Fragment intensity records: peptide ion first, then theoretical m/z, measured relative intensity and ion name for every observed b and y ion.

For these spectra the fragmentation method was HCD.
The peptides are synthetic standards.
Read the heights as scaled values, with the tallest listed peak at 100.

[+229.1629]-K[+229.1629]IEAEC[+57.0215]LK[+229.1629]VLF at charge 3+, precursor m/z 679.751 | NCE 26
> 350.760 25.0 b2^2
> 415.281 100.0 b3^2
> 450.800 50.0 b4^2
> 515.321 100.0 b5^2
> 595.336 50.0 b6^2
> 651.878 75.0 b7^2
> 735.497 50.0 y4
> 830.507 50.0 b8^2
> 880.041 25.0 b9^2
> 1008.611 25.0 y6
> 1208.691 25.0 y8

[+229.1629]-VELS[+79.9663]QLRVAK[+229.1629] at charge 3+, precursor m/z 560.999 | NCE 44
> 351.745 6.0 y4^2
> 376.276 72.0 y1
> 408.287 7.0 y5^2
> 447.313 100.0 y2
> 458.281 71.0 b2
> 472.316 12.0 y6^2
> 546.381 66.0 y3
> 571.365 16.0 b3

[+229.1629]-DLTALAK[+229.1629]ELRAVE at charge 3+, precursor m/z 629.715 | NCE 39
> 148.060 22.0 y1
> 247.129 11.0 y2
> 318.166 2.0 y3
> 345.197 95.0 b1
> 458.281 28.0 b2
> 474.267 12.0 y4
> 537.329 8.0 y7^2
> 559.329 35.0 b3
> 572.848 14.0 y8^2
> 586.376 64.0 b7^2
> 587.351 99.0 y5
> 629.390 79.0 y9^2
> 650.897 100.0 b8^2
> 664.909 17.0 y10^2
> 707.440 30.0 b9^2
> 715.432 23.0 y11^2
> 743.450 30.0 b5
> 771.974 37.0 y12^2
> 785.490 3.0 b10^2
> 814.487 13.0 b6
> 1073.652 6.0 y7
> 1144.689 13.0 y8
> 1257.773 4.0 y9
> 1328.810 3.0 y10
> 1429.858 2.0 y11

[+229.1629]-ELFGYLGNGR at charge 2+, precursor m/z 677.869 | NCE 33
> 175.119 38.0 y1
> 232.140 11.0 y2
> 346.183 4.0 y3
> 359.213 100.0 b1
> 403.205 15.0 y4
> 472.297 59.0 b2
> 516.289 14.0 y5
> 619.365 36.0 b3
> 676.387 48.0 b4
> 679.352 10.0 y6
> 736.374 44.0 y7
> 839.450 70.0 b5
> 883.442 52.0 y8
> 952.534 36.0 b6
> 996.526 57.0 y9
> 1009.556 19.0 b7
> 1123.599 10.0 b8
> 1180.620 16.0 b9

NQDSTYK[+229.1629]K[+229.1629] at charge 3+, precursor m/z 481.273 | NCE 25
> 243.109 16.0 b2
> 358.136 5.0 b3
> 367.270 20.0 y2^2
> 376.276 12.0 y1
> 445.168 1.0 b4
> 448.802 27.0 y3^2
> 499.326 19.0 y4^2
> 542.842 42.0 y5^2
> 600.355 100.0 y6^2
> 664.385 2.0 y7^2

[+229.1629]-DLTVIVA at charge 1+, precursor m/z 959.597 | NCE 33
> 189.123 1.0 y2
> 345.197 42.0 b1
> 458.281 34.0 b2
> 559.329 98.0 b3
> 658.397 100.0 b4
> 771.481 59.0 b5
> 870.550 16.0 b6

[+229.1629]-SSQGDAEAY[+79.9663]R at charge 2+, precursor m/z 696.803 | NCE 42
> 175.119 70.0 y1
> 317.202 27.0 b1
> 404.234 17.0 b2
> 418.149 11.0 y2
> 489.186 36.0 y3
> 532.293 18.0 b3
> 589.314 11.0 b4
> 689.265 80.0 y5
> 704.341 100.0 b5
> 775.378 28.0 b6
> 861.314 15.0 y7
> 904.421 44.0 b7
> 975.458 19.0 b8
> 1076.404 14.0 y9
> 1218.488 12.0 b9

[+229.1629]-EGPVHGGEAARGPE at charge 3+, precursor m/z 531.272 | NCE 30
> 245.113 3.0 y2
> 302.135 3.0 y3
> 359.213 4.0 b1
> 375.211 44.0 b5^2
> 403.722 21.0 b6^2
> 416.234 13.0 b2
> 432.232 9.0 b7^2
> 458.236 1.0 y4
> 490.731 49.0 y10^2
> 496.754 13.0 b8^2
> 513.287 3.0 b3
> 529.273 5.0 y5
> 532.272 6.0 b9^2
> 567.791 2.0 b10^2
> 600.310 13.0 y6
> 612.355 97.0 b4
> 617.302 3.0 y13^2
> 645.841 2.0 b11^2
> 674.352 2.0 b12^2
> 729.353 6.0 y7
> 749.414 1.0 b5
> 786.374 24.0 y8
> 843.396 100.0 y9
> 980.454 7.0 y10
> 1079.523 1.0 y11